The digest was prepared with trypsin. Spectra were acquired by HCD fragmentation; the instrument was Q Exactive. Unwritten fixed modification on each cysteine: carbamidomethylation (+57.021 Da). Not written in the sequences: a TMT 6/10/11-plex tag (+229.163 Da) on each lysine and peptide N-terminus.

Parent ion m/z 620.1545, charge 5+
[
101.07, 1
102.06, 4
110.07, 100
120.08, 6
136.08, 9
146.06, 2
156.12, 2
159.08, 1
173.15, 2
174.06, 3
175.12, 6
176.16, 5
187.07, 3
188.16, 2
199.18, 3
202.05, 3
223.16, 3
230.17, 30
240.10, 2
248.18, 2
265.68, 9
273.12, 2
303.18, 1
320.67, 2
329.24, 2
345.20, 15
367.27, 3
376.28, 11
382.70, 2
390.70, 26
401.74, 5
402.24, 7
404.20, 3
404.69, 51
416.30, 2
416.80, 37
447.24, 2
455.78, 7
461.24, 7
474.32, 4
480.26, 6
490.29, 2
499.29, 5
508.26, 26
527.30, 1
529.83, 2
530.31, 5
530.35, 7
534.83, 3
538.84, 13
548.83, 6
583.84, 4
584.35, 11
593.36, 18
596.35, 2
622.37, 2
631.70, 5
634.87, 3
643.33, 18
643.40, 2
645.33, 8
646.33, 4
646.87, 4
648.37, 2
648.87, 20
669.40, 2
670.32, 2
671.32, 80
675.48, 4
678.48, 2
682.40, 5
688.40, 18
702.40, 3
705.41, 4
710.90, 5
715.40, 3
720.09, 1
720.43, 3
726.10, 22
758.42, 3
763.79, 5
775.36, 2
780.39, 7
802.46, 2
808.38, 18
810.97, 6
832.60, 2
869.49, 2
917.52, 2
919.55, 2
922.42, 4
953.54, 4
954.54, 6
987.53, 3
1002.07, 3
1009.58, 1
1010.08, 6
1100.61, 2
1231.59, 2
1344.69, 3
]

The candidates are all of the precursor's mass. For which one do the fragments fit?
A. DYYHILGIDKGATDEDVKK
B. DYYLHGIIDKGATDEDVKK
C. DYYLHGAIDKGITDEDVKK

Chosen: A (DYYHILGIDKGATDEDVKK).

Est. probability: 99%
Marked peaks: 376.28 is y1; 367.27 is y2 2+; 832.60 is y3; 416.80 is y3 2+; 474.32 is y4 2+; 538.84 is y5 2+; 596.35 is y6 2+; 646.87 is y7 2+; 682.40 is y8 2+; 710.90 is y9 2+; 593.36 is y10 3+; 631.70 is y11 3+; 669.40 is y12 3+; 688.40 is y13 3+; 726.10 is y14 3+; 763.79 is y15 3+; 345.20 is b1; 508.26 is b2; 671.32 is b3; 808.38 is b4; 404.69 is b4 2+; 461.24 is b5 2+; 529.83 is y5-H2O 2+; 702.40 is y9-NH3 2+; 480.26 is a2; 643.33 is a3; 780.39 is a4; 527.30 is int YHIL; 643.40 is int GIDK; 102.06 is Imm-E; 110.07 is Imm-H; 136.08 is Imm-Y; 230.17 is cleaved tag